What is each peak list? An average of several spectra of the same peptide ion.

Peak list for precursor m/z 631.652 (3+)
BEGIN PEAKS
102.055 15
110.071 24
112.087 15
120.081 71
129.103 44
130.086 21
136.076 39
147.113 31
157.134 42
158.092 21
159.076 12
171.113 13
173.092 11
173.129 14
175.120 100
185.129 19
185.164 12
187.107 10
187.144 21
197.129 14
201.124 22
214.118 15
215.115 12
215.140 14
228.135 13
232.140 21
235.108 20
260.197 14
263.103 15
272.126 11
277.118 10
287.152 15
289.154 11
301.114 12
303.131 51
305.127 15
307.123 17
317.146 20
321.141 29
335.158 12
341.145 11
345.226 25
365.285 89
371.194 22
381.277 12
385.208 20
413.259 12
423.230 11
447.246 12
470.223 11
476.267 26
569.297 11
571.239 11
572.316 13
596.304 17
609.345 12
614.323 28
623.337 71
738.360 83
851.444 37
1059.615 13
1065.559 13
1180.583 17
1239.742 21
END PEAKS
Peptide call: LTNAN[+0.9840]VVDDVIDFMLGR
Conf.: fair, 65%
Close rivals: LTN[+0.9840]ANVVDDVIDFMLGR [speculative, 35%]
Same sequence; the site is what is uncertain.
Peaks accounted for for the leading candidate: imm(R-NH3) (112.087); imm(F) (120.081); y1-NH3 (158.092); y1 (175.120); a2 (187.144); b2-H2O (197.129); y2-NH3 (215.115); b2 (215.140); y2 (232.140); int(NAN[+0.9840]) (301.114); y3 (345.226); int(AN[+0.9840]VV) (385.208); y4 (476.267); b6-H2O (596.304); b6 (614.323); y5 (623.337); y6 (738.360); y7 (851.444); y9 (1065.559); y10 (1180.583)

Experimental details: organism=Escherichia coli. The peptide ions were fragmented by HCD.